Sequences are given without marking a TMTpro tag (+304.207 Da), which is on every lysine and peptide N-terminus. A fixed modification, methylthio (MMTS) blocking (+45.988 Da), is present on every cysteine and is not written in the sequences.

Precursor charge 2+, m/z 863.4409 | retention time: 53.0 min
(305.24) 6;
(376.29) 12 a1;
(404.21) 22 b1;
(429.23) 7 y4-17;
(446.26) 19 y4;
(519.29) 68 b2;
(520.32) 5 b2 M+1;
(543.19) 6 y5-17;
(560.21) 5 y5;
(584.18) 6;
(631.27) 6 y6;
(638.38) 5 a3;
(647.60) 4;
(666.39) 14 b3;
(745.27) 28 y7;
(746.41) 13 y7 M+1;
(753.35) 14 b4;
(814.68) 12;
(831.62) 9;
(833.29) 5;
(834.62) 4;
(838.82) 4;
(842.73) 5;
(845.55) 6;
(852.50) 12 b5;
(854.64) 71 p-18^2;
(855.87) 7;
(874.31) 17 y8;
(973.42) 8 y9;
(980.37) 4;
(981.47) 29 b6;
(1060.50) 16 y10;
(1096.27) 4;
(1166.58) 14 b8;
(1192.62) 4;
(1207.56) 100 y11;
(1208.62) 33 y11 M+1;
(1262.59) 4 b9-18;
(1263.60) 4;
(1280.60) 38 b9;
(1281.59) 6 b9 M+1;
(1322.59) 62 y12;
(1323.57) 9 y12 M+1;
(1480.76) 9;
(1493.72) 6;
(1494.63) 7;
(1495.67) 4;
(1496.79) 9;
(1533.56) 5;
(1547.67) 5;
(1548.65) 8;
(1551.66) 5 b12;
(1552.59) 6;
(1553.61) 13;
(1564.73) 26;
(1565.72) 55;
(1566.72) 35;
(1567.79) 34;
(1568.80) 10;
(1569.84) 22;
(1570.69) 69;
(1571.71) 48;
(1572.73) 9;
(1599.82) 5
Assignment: VDFSVENANPSSR [almost certain, 99%]
Theoretical neutral mass: 1724.8654 Da
Precursor mass error: +1.1 ppm
Backbone bonds with an ion: 10 of 12
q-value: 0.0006
Measured neutral mass: 1724.867 Da

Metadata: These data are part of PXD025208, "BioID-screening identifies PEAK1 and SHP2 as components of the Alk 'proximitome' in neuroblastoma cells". Organism of origin: Homo sapiens. The sample: strain: neuroblastoma cell line expressing inducible ALK-BirA*; material: cells; extract: streptavidin pull-down of biotinylated proteins. Digestion enzyme: trypsin. These are CID spectra acquired on Orbitrap Fusion Lumos. Low-resolution MS/MS; allow 0.5 m/z on fragment masses.